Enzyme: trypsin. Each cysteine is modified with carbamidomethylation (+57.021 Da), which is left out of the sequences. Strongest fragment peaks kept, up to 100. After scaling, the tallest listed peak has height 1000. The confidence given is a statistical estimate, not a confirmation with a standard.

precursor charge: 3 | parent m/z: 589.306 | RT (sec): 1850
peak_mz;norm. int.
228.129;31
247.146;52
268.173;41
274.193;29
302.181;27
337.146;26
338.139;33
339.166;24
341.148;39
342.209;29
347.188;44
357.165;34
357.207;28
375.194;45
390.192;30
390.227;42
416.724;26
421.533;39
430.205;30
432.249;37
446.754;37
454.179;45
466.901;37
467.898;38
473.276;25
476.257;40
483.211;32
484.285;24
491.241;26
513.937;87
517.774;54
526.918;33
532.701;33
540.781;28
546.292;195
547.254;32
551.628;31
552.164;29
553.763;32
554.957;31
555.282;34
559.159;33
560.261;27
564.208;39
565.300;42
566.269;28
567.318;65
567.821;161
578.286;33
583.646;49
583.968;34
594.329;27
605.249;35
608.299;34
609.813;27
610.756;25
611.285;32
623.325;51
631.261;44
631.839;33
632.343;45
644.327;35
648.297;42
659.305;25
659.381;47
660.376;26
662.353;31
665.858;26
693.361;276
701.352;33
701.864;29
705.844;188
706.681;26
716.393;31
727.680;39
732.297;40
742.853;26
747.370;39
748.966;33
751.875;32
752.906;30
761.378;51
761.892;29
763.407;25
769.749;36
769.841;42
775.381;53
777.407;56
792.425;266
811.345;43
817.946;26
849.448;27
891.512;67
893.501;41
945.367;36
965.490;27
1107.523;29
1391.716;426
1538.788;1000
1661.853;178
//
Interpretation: NLFEENKVVFNERK
ID confidence: 0.99
PTMs: none; Molecular formula: C79H124N22O24; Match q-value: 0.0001; Residues the ladder does not order: N1-L2, N6-K7, E12-K14
Annotation: y12 1538.788 | y11 1391.716 | y5 693.361 | y6 792.425 | y4 546.292 | y7 891.512 | y9^2+ 567.318 | y10-NH3^2+ 623.325 | y12-NH3^2+ 761.378 | b3 375.194 | y10^2+ 13C 632.343 | y5^2+ 347.188 | y3 432.249 | y10^2+ 631.839 | internal-FNER 547.254 | b2 228.129 | internal-NKV 342.209